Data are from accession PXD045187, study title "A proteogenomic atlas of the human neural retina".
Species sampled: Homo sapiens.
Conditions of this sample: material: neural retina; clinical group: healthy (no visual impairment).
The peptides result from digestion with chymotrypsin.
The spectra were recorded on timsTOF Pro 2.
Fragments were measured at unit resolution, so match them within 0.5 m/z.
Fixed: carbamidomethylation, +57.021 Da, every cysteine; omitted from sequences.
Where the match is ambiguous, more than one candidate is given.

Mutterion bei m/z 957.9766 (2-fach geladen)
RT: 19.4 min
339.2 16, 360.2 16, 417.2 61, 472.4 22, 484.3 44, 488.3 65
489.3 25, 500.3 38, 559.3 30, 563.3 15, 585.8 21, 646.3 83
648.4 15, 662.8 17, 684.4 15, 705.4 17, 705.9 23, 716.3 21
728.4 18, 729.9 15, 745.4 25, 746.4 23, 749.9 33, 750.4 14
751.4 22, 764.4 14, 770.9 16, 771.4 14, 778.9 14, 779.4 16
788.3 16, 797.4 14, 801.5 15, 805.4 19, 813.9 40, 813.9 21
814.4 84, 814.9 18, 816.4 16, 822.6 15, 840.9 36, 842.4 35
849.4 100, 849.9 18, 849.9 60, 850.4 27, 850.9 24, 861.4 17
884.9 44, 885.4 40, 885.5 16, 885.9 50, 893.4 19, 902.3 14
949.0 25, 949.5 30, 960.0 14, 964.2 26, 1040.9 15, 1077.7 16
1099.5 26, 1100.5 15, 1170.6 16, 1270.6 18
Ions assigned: y4+ 360.2, y5+ 417.2, y6+ 488.3, y7+ 559.3, y8+ 646.3, y9+ 745.4, y10+ 816.4, b4+ 484.3, b7+ 771.4, b8+ 842.4, b10+ 1099.5, b11+ 1170.6, b15++ 749.9, b17++ 813.9, b18++ 849.4, b19++ 884.9, y9-NH3+ 728.4, parent-H2O++ 949.0, y6+ M+1 489.3, b10+ M+1 1100.5
Ranking:
- KQQVEGTAQEAVSAAGAAAQ, 99%
Elemental formula: C78H131N25O31; Error: -2.9 ppm; Intensity explained: 42%; Bonds covered: 13 of 19; Taxon: Homo sapiens; Observed mass: 1913.939 Da; Specificity: one end was not made by the enzyme; Order not fixed by the main ion series: K1-V4, E5-T7, Q9-E10